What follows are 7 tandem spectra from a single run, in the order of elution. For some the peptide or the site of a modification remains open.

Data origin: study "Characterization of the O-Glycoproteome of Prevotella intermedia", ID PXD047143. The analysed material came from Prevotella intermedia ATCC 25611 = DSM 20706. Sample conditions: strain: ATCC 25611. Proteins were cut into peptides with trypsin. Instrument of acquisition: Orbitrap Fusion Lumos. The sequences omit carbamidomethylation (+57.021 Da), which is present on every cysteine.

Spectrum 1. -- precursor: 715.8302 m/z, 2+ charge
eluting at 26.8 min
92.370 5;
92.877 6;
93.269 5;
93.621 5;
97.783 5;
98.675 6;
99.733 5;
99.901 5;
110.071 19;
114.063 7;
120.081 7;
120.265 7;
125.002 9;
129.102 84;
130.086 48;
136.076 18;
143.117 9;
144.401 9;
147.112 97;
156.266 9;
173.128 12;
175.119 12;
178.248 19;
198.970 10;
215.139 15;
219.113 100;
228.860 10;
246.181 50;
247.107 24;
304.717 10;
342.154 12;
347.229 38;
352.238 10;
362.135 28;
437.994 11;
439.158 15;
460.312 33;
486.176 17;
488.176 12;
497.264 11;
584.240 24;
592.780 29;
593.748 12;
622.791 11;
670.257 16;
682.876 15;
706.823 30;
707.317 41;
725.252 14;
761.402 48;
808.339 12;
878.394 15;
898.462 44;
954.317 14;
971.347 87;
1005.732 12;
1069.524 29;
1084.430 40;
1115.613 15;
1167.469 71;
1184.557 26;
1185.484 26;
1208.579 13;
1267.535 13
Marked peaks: none
Matches: no confident match
Precursor neutral mass: 1429.646 Da

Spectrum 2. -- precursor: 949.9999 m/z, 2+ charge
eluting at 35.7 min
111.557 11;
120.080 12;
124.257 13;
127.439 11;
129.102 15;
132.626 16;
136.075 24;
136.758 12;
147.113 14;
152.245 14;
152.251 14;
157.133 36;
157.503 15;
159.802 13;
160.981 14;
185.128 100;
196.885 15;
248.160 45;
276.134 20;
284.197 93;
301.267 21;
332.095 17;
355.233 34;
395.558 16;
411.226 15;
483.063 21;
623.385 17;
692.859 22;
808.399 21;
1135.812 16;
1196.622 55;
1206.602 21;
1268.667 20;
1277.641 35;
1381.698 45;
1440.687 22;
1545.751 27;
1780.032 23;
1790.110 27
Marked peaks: none
Matches: no peptide assigned
Precursor neutral mass: 1897.985 Da

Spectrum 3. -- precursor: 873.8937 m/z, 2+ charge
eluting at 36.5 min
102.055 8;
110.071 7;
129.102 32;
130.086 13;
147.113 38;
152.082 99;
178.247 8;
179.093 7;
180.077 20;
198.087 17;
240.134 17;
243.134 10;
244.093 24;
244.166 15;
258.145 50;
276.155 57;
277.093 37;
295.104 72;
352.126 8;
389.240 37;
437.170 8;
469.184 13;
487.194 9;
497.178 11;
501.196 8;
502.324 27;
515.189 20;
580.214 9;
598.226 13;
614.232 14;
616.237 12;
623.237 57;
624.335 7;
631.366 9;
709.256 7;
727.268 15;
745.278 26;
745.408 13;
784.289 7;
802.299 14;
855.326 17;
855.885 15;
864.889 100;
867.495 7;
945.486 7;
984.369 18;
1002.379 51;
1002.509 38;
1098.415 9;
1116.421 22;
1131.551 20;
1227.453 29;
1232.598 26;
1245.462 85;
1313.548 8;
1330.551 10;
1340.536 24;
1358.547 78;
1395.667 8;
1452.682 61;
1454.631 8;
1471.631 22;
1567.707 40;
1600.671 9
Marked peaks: none
Matches: no confident match
Precursor neutral mass: 1745.773 Da

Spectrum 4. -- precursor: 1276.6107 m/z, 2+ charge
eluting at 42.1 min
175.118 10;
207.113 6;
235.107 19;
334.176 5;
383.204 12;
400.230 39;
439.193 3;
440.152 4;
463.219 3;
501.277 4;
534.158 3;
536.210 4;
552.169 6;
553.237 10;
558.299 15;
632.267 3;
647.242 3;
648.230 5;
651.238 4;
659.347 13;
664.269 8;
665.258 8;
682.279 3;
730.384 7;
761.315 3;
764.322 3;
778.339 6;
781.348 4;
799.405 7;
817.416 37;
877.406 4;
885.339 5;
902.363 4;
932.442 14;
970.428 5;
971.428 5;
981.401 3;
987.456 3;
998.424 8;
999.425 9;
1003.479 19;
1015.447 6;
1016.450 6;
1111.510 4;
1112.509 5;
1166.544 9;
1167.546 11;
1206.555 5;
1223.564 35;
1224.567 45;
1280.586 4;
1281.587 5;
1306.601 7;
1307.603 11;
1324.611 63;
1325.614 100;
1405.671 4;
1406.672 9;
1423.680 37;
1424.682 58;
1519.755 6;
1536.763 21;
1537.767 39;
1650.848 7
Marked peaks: none
Matches: no reliable match
Precursor neutral mass: 2551.207 Da

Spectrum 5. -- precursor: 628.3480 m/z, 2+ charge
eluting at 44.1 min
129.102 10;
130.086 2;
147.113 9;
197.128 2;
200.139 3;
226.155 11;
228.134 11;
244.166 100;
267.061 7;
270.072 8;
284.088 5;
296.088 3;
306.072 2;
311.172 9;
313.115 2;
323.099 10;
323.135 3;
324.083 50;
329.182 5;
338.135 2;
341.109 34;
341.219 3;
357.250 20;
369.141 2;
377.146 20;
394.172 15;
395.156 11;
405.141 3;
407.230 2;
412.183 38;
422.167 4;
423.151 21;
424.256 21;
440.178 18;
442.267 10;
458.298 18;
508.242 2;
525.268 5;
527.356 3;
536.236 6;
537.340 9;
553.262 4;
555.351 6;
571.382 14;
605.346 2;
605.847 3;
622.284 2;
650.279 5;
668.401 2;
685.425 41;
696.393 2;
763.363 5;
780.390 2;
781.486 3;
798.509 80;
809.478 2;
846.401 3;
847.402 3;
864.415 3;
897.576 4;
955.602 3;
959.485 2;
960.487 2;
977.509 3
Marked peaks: none
Matches: no confident match
Precursor neutral mass: 1254.681 Da

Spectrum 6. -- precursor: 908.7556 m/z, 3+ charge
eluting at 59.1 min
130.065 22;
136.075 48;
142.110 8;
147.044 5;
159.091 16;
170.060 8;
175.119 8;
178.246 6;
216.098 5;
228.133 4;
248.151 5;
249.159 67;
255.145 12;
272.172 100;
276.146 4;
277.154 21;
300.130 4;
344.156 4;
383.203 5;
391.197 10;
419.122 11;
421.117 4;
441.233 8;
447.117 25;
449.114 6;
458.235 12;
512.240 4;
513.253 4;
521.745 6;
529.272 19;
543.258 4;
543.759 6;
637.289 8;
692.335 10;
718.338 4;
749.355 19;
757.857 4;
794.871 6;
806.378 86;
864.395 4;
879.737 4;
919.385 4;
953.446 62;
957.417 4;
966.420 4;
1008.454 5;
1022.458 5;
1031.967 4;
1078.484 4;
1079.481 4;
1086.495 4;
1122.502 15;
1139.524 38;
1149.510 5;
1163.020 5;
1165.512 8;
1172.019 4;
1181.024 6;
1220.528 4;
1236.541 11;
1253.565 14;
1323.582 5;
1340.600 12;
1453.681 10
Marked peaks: none
Matches: unknown
Precursor neutral mass: 2723.245 Da

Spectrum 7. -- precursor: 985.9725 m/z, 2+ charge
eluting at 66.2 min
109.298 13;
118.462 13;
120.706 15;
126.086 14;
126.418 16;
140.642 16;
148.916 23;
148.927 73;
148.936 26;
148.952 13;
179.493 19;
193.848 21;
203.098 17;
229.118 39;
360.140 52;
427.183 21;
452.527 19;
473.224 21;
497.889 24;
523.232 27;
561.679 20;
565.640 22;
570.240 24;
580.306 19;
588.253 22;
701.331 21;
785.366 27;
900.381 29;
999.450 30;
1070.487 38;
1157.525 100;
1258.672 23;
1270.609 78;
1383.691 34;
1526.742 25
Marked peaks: {"523.232": "y4+", "1526.742": "y13+", "229.118": "b2+", "427.183": "b4-H2O+"}
Matches:
1. DISEEILSAVDYICTSR (prob. 0.55)
2. something unlisted (prob. 0.45)
Precursor neutral mass: 1969.930 Da